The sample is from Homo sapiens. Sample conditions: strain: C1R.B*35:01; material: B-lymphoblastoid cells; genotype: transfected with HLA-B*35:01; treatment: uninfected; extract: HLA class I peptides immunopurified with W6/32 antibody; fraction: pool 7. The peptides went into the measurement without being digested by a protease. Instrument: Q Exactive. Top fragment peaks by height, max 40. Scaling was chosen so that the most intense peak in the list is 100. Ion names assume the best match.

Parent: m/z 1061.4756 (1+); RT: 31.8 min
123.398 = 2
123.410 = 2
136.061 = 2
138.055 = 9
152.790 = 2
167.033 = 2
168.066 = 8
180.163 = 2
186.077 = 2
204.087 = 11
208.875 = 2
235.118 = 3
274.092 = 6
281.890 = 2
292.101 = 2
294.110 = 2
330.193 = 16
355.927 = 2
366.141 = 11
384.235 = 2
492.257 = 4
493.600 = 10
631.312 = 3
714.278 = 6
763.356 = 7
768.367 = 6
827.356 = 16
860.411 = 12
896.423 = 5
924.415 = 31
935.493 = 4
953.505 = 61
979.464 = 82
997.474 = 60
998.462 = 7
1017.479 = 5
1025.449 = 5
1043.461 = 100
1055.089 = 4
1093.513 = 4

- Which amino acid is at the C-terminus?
  M, that is, methionine.

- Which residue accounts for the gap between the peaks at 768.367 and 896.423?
  The gap comes to 128.056. The residue that fits is glutamine (Q), residue mass 128.059.

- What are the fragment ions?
  * 294.110 = y2 +QM[+15.9949]
* 714.278 = y6
* 827.356 = y7 +L
* 924.415 = y8 +P
* 235.118 = b2 +HP
* 492.257 = b5 +LGS
* 768.367 = b7 +FE
* 896.423 = b8 +Q
* 763.356 = y7-64
* 860.411 = y8-64
* 997.474 = precursor-64
* 1043.461 = precursor-18
* 631.312 = internal-PLGSFE

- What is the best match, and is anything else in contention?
  HPLGSFEQM[+15.9949]
ID confidence: secure

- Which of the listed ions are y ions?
  y2, y6, y7 and y8.